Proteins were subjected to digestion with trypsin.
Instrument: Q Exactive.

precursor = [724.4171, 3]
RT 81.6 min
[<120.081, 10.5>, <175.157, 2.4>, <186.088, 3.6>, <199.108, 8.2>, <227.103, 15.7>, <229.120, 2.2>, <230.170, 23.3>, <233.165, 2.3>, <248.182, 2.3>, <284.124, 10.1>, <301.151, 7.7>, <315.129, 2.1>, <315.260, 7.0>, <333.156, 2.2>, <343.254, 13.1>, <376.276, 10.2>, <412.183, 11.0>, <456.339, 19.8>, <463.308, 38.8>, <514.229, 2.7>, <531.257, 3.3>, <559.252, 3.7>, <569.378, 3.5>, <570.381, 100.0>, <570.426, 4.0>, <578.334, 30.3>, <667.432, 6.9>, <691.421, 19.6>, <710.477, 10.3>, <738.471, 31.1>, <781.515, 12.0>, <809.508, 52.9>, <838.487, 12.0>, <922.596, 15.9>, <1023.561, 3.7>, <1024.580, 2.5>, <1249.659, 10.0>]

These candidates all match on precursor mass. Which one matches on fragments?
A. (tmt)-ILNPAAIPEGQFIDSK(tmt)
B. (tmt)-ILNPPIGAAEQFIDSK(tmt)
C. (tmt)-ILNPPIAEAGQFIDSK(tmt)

It is A, (tmt)-ILNPAAIPEGQFIDSK(tmt).

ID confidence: 99%
Peak identities: 120.081 is imm(F), 186.088 is internal GQ, 199.108 is internal PE-CO, 227.103 is internal PE, 229.120 is internal ID, 230.170 is cleaved tag, 284.124 is internal PEG, 315.129 is internal EGQ, 315.260 is a1, 333.156 is internal GQF, 343.254 is b1, 376.276 is y1, 412.183 is internal PEGQ, 456.339 is b2, 463.308 is y2, 559.252 is internal PEGQF, 570.381 is b3, 578.334 is y3, 667.432 is b4, 691.421 is y4, 710.477 is a5, 738.471 is b5, 781.515 is a6, 809.508 is b6, 838.487 is y5, 922.596 is b7, 1023.561 is y7, 1249.659 is y9